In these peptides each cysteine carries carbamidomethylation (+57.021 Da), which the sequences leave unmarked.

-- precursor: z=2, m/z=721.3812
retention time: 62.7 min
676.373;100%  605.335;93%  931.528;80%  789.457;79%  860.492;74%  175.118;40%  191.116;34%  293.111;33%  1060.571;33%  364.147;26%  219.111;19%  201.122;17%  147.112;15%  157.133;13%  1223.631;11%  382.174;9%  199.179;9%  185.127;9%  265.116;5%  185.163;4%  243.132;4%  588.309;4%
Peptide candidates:
  AFYEAALAPLGYR	confident
Elemental formula: C69H100N16O18
Calculated mass: 1440.7402 Da
Precursor error: +5.3 ppm
Intensity explained: 93%
Cleavages seen: 8 of 12
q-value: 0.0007
Neutral mass: 1440.748 Da
Residues whose order the peaks leave open: A1-F2, P9-Y12
Matched peaks: 157.13 -> AL-CO internal; 175.12 -> y_1; 185.13 -> AL internal; 191.12 -> a_2; 219.11 -> b_2; 265.12 -> YE-CO internal; 293.11 -> YE internal; 364.15 -> YEA internal; 382.17 -> b_3; 588.31 -> y_5-NH3; 605.34 -> y_5; 676.37 -> y_6; 789.46 -> y_7; 860.49 -> y_8; 931.53 -> y_9; 1060.57 -> y_10; 1223.63 -> y_11

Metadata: Enzyme: trypsin. Acquisition instrument: Q Exactive.